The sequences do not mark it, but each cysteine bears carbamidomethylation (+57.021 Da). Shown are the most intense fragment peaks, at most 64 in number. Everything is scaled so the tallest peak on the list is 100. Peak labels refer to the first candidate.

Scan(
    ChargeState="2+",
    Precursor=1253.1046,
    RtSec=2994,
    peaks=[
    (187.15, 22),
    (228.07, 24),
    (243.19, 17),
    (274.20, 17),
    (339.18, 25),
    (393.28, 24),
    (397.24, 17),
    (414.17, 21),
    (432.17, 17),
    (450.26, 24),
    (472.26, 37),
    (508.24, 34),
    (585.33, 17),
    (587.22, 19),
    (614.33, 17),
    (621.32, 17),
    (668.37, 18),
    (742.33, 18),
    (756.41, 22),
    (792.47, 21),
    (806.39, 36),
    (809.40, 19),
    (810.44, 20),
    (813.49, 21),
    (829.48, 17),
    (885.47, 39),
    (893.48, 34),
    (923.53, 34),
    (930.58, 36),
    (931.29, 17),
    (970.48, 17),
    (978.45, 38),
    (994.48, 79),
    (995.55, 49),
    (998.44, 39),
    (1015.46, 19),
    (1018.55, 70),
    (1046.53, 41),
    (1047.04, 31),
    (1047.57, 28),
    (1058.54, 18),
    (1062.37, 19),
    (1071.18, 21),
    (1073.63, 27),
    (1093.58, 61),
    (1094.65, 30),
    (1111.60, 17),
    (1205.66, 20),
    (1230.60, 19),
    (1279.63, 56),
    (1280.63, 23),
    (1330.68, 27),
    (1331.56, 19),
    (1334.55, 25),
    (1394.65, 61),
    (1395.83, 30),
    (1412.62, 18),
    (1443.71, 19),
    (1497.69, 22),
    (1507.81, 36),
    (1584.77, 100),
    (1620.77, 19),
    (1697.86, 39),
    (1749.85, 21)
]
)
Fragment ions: 187.15 (b2), 393.28 (y3), 397.24 (b4-NH3), 414.17 (b4), 508.24 (y4), 621.32 (y5), 668.37 (b7-NH3), 756.41 (b8), 806.39 (y7), 885.47 (b9), 893.48 (y8), 970.48 (a10), 994.48 (y9), 995.55 (y9+i), 998.44 (b10), 1046.53 (y19^2), 1093.58 (y10), 1094.65 (y10+i), 1111.60 (b11), 1279.63 (y11), 1280.63 (y11+i), 1394.65 (y12), 1395.83 (y12+i), 1412.62 (b13), 1507.81 (y13), 1620.77 (y14), 1749.85 (y15)
Candidates:
#1 ADLNPSSAELLDWVTSGQIDAM[Oxidation]R, probability 0.99
Monoisotopic mass: 2504.1853 Da; Precursor mass error: +3.7 ppm; From protein: Uncharacterized protein (Nmar_1538, A9A4Y0); Taxon: Nitrosopumilus maritimus; Neutral mass: 2504.195 Da; Order taken from the database: A1-D2, L3-N4, P5-A8, G17-Q18, A21-R23

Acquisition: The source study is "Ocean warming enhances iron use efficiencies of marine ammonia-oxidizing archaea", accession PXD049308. This one is from Nitrosopumilus maritimus SCM1. The sample: strain: SCM1; material: whole cells; medium: trace metal clean medium with 1 mM ammonia. Digestion of the proteins employed trypsin. Acquisition instrument: Orbitrap Fusion. Expect fragment mass errors of up to 0.5 m/z.